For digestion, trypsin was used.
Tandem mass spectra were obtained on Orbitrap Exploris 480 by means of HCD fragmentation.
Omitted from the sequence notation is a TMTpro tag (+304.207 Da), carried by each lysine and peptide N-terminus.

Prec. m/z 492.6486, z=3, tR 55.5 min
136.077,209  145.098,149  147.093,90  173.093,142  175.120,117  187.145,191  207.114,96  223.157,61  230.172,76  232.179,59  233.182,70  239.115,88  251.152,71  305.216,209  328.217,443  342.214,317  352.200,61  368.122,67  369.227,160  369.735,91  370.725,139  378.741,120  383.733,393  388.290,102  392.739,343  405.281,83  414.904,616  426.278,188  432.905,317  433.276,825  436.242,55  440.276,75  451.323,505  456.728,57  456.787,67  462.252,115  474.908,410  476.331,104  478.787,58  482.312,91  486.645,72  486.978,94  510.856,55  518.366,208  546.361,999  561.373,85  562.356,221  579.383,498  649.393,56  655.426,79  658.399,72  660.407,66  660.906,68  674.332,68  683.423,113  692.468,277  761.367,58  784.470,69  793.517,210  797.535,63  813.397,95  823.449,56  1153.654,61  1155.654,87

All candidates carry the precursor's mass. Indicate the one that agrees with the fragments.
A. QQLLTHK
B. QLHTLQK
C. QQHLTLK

Answer B: QLHTLQK.

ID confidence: 0.99
Interpreted peaks: 223.157 = internal-LH-CO | 239.115 = internal-HT | 251.152 = internal-LH | 305.216 = tag ion | 342.214 = b3²⁺ | 352.200 = internal-LHT | 383.733 = b4-H2O²⁺ | 392.739 = b4²⁺ | 405.281 = a1 | 433.276 = b1 | 440.276 = b5-H2O²⁺ | 451.323 = y1 | 456.787 = y5-H2O²⁺ | 486.645 = parent-H2O³⁺ | 486.978 = parent-H2O³⁺ iso1 | 518.366 = a2 | 546.361 = b2 | 561.373 = y2-H2O | 562.356 = y2-NH3 | 579.383 = y2 | 655.426 = a3 | 683.423 = b3 | 692.468 = y3 | 784.470 = b4 | 793.517 = y4